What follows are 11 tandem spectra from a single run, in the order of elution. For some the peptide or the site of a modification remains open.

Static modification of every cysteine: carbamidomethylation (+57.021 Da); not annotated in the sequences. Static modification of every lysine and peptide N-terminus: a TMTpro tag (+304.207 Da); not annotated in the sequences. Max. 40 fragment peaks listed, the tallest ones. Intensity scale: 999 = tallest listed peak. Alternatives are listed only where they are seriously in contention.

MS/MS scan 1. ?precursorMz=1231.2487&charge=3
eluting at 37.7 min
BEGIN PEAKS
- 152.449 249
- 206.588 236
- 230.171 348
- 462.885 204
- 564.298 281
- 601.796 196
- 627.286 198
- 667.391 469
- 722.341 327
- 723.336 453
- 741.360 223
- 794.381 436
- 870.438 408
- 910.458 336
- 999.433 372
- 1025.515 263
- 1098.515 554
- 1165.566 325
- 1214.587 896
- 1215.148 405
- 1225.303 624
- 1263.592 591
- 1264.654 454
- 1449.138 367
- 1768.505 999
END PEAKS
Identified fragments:
b(3) 564.298
y(3) 667.391
b(5) 794.381
y(6) 1025.515
y(16) 2+ 1165.566
b(10) 1263.592
Candidate: SGDETPGSEVPGDKAAEEQGDDQDSEK picked at isotope +2
Certainty: tentative
Not ruled out: SGDETPGSEVPGDKAAEEQ(+0.98)GDDQDSEK picked at isotope +1, doubtful
Deamidation and a 13C precursor both add about 1 Da.

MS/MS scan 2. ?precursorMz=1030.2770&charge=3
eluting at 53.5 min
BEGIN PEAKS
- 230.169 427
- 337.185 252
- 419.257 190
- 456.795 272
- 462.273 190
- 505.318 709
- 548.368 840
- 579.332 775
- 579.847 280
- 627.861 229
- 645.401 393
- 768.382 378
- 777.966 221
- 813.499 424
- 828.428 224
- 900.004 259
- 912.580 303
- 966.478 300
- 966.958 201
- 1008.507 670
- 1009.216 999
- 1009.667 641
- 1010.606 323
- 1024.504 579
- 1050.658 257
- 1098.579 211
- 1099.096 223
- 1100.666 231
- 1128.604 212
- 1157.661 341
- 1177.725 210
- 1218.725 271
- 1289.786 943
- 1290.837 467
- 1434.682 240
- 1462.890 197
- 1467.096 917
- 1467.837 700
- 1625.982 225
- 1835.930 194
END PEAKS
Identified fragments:
internal PAAP 337.185
y(6) 2+ 456.795
y(7) 2+ 505.318
y(2) 548.368
b(7) 2+ 645.401
b(10) 2+ 777.966
b(11) 2+ 813.499
y(16) 2+ 900.004
y(6) 912.580
b(4) 1050.658
y(9) 1177.725
b(7) 1289.786
b(11) 1625.982
Candidate: LKAEPAAPPAAPSTPAPPPAVPK picked at isotope +1
Certainty: fairly confident

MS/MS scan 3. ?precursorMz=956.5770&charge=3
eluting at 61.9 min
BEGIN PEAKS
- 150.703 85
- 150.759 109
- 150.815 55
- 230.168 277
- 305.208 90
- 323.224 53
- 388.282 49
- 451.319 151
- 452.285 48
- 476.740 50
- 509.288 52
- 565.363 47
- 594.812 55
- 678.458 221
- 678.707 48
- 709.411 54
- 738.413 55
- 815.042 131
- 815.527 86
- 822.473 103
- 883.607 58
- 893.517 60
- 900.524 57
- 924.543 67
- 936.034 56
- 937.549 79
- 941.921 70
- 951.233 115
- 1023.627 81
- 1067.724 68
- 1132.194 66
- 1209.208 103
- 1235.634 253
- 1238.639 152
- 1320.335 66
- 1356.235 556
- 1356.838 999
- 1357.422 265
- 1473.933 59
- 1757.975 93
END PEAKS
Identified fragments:
intact tag 305.208
y(1) 451.319
b(2) 509.288
b(4) 709.411
y(6) 2+ 815.042
y(2) 883.607
b(6) 893.517
b(12) 2+ 936.034
y(4) 1067.724
b(9) 1238.639
Candidate: GFSLLATEDKEALKK picked at isotope +1
Certainty: fairly confident

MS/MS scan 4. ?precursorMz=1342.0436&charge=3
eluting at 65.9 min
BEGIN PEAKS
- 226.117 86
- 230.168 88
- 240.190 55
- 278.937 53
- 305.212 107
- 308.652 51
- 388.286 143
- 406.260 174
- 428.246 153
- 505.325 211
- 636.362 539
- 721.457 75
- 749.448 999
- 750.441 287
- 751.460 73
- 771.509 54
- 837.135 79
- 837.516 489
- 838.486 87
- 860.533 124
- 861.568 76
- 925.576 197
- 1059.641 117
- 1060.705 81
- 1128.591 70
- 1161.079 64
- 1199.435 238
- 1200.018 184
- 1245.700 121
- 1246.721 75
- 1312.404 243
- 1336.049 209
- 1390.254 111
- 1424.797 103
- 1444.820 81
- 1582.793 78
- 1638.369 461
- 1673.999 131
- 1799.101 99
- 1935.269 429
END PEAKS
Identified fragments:
internal PQ 226.117
intact tag 305.212
b(1) 406.260
y(4) 428.246
b(2) 505.325
b(3) 636.362
a(4) 721.457
b(4) 749.448
b(10) 2+ 837.516
y(5) 860.533
internal PGPQLK 925.576
y(7) 1059.641
y(9) 1245.700
precursor-NH3 3+ 1336.049
y(11) 1444.820
b(10) 1673.999
Candidate: TVMIPGPQLKPEEEYEEAQGEAQKPQLA picked at isotope +1
Certainty: fairly confident
Not ruled out: TVMIPGPQLKPEEEYEEAQ(+0.98)GEAQKPQLA, doubtful
Deamidation and a 13C precursor both add about 1 Da.

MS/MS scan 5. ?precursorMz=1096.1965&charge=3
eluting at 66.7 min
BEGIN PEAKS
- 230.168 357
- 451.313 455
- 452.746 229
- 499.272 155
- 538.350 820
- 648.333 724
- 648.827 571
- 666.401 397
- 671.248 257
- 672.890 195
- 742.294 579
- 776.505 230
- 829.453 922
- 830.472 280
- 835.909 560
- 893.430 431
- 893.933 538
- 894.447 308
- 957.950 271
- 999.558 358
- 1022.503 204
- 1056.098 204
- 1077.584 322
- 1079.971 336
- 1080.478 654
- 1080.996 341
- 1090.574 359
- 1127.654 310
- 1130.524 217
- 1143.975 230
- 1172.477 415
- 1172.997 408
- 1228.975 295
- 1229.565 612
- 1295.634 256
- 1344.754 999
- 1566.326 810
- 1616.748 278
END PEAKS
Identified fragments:
y(1) 451.313
b(5) 2+ 452.746
y(2) 538.350
b(8) 2+ 648.333
y(3) 666.401
y(4) 829.453
b(11) 2+ 835.909
b(12) 2+ 893.430
b(12) 2+ 13C 893.933
b(13) 2+ 957.950
y(6) 999.558
b(15) 2+ 1079.971
b(15) 2+ 13C 1080.478
y(7) 1127.654
b(8) 1295.634
Candidate: EAQRDYLDFLDDEEDQGIYQSK picked at isotope +1
Certainty: leaning
Not ruled out: EAQRDYLDFLDDEEDQ(+0.98)GIYQSK, doubtful
Deamidation and a 13C precursor both add about 1 Da.

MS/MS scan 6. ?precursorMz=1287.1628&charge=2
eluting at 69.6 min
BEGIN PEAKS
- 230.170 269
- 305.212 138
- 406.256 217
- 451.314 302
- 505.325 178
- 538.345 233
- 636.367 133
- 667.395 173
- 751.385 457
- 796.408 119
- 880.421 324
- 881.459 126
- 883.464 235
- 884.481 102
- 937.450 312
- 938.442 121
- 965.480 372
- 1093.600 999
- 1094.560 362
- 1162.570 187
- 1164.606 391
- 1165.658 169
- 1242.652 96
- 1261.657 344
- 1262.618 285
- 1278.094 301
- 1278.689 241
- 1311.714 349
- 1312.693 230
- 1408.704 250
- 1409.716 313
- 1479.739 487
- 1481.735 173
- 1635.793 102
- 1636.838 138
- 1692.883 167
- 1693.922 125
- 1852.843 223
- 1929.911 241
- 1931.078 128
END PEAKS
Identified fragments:
intact tag 305.212
b(1) 406.256
y(1) 451.314
b(2) 505.325
y(2) 538.345
b(3) 636.367
y(3) 667.395
b(4) 751.385
b(5) 880.421
y(5) 883.464
b(6) 937.450
y(7) 1093.600
b(8) 1162.570
b(9) 1261.657
y(9) 1311.714
b(10) 1408.704
b(10) 13C 1409.716
b(11) 1479.739
y(13) 1692.883
Candidate: TVMDEGPQVFAPLSEESK picked at isotope +1
Certainty: confident

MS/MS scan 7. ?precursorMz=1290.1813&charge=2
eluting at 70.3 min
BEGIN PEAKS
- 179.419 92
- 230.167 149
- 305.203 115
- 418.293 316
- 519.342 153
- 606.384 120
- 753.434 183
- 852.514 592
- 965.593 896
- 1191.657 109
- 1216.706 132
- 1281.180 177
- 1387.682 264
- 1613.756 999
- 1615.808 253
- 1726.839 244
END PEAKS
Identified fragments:
b(1) 418.293
b(2) 519.342
b(3) 606.384
b(4) 753.434
b(5) 852.514
b(6) 965.593
precursor-NH3 2+ 1281.180
y(13) 1387.682
y(15) 1613.756
y(16) 1726.839
Candidate: ITSFVIPEPSPTSQTIQEGSR picked at isotope +1
Certainty: fairly confident

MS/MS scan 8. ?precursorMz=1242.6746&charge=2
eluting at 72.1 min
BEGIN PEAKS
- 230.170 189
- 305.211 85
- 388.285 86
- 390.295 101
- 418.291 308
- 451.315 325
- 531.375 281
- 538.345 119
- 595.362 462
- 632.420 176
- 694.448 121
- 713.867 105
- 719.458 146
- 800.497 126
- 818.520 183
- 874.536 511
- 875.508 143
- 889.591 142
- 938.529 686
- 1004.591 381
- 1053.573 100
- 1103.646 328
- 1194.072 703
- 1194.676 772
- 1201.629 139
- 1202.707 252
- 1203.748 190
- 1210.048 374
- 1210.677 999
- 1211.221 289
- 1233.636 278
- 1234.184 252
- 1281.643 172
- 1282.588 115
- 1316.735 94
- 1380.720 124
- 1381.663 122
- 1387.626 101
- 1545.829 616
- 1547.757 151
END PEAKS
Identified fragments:
intact tag 305.211
a(1) 390.295
b(1) 418.291
y(1) 451.315
b(2) 531.375
y(2) 538.345
y(3) 595.362
b(3) 632.420
y(4) 694.448
b(4) 719.458
b(5)-H2O 800.497
b(5) 818.520
y(6) 938.529
b(7) 1004.591
y(7) 1053.573
b(8) 1103.646
b(9) 1202.707
y(9) 1281.643
y(10) 1380.720
b(12) 1545.829
Candidate: LITSVADVVNNDPM(+15.99)VGSK picked at isotope +1
Certainty: confident

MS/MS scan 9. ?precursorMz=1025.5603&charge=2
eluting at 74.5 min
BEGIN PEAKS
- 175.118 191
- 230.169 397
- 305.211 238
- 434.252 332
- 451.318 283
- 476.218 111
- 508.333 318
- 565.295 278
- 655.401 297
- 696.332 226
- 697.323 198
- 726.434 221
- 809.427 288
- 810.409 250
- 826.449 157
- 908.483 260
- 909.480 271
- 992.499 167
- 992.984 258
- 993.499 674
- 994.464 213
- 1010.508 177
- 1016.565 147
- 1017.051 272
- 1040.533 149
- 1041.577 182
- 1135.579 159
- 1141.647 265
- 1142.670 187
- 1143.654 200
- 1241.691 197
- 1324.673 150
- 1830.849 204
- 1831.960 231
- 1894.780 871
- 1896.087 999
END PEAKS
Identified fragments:
intact tag 305.211
b(1) 434.252
y(1) 451.318
y(2) 508.333
b(2) 565.295
y(3) 655.401
b(3) 696.332
y(4) 726.434
b(4) 809.427
b(5) 908.483
b(5) 13C 909.480
precursor-NH3 2+ 1016.565
b(8)-H2O 1135.579
y(9) 1141.647
Candidate: EMMLVTSGAVAFGK picked at isotope +1
Certainty: confident

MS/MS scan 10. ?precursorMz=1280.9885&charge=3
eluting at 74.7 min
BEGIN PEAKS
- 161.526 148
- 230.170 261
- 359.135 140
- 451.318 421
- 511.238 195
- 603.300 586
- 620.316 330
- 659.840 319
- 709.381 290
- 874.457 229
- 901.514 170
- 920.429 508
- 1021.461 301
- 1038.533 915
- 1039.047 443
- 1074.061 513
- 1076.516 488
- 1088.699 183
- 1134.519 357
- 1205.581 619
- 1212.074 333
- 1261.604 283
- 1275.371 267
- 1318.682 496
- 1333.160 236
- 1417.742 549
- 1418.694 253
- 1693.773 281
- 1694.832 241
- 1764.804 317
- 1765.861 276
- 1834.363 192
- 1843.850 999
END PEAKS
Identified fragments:
y(1) 451.318
b(3) 620.316
y(4) 874.457
b(6) 920.429
b(7) 1021.461
y(12) 2+ 1038.533
y(13) 2+ 1074.061
y(6) 1076.516
b(9) 1205.581
b(10) 1318.682
b(11) 1417.742
Candidate: AEDNADTLALVFEAPNQEKVSDYEMK picked at isotope +1
Certainty: fairly confident

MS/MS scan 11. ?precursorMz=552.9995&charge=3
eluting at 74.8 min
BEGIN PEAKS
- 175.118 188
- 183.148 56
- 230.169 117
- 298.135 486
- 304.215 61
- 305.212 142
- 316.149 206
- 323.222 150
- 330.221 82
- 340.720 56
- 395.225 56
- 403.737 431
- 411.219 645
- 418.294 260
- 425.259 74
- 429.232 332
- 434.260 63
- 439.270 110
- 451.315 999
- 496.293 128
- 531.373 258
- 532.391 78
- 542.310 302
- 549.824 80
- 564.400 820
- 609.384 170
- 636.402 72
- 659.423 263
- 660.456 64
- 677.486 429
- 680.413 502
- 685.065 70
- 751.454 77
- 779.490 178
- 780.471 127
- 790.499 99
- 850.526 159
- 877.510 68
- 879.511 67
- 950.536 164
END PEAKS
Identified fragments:
y(1) 175.118
intact tag 305.212
y(6) 2+ 340.720
b(1) 418.294
y(3) 425.259
y(4) 496.293
b(2) 531.373
y(5) 609.384
y(6) 680.413
y(7) 779.490
y(8) 850.526
b(5) 877.510
Candidate: LIQM(+15.99)AVALAHIR picked at isotope +1
Certainty: confident

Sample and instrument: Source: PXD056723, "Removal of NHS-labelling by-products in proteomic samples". The study's record names Homo sapiens and Bos taurus. Experimental condition: strain: Expi293; material: cell line tryptic peptides; treatment: Tris quench. Digest: trypsin. Fragmentation was carried out by HCD, with Orbitrap Ascend as the instrument.